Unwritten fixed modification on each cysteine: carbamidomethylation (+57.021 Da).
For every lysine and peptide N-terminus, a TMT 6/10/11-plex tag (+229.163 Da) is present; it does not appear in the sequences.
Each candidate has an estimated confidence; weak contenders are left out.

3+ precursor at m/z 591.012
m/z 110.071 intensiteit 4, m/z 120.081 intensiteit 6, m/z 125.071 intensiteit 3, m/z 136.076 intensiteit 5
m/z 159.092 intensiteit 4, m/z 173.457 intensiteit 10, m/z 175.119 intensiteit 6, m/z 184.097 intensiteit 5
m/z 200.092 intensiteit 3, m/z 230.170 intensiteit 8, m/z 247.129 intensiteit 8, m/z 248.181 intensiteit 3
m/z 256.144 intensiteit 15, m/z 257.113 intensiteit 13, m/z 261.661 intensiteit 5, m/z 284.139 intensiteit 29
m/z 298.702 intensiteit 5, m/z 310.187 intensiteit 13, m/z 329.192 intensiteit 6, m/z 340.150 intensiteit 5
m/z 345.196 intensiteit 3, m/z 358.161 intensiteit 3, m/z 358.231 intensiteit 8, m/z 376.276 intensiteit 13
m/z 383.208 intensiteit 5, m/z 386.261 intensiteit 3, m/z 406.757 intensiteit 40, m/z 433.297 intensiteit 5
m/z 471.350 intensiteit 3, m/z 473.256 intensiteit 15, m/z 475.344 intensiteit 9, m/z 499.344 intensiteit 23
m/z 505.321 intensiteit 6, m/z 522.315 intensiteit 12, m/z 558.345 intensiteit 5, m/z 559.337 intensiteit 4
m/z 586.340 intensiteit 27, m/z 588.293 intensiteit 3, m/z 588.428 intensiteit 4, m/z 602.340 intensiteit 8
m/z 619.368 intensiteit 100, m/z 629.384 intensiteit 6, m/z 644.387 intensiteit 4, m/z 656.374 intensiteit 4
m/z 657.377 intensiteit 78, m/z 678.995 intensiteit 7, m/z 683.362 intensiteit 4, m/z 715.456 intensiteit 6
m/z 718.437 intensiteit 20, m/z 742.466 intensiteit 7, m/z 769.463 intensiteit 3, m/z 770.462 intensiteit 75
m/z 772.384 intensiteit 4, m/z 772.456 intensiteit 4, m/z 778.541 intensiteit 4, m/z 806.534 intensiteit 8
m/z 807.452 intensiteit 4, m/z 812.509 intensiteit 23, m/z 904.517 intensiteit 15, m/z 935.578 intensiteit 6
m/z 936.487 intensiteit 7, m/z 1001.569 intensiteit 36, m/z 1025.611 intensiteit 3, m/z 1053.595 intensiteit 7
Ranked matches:
1. DQLALPWVPPHLR [99%]
Modified residues: only the fixed ones | Elemental formula: C81[13C]4H132N21[15N]O19 | Bonds covered: 10 of 12 | Protein match: Coiled-coil domain-containing protein 22 (CCDC22, O60826) | Species: Homo sapiens
Fragment annotation:
  619.368 y5+
  657.377 b4+
  770.462 b5+
  1001.569 y8+
  284.139 int. PW
  586.340 b3+
  718.437 y6+
  256.144 int. PW-CO
  904.517 y7+
  473.256 b2+
  310.187 y5++
  522.315 y4+
  602.340 y5-NH3+
  230.170 whole tag
  1053.595 b7+
  742.466 a5+
  175.119 y1+
  629.384 a4+
  383.208 int. PWV
  558.345 a3+
  261.661 y4++
  159.092 immonium W
  110.071 immonium H
  345.196 b1+

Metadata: Source species: Homo sapiens. Experimental condition: material: sperm from semen; clinical group: normal. Digestion enzyme: trypsin. Recorded with HCD fragmentation (instrument: Orbitrap Fusion).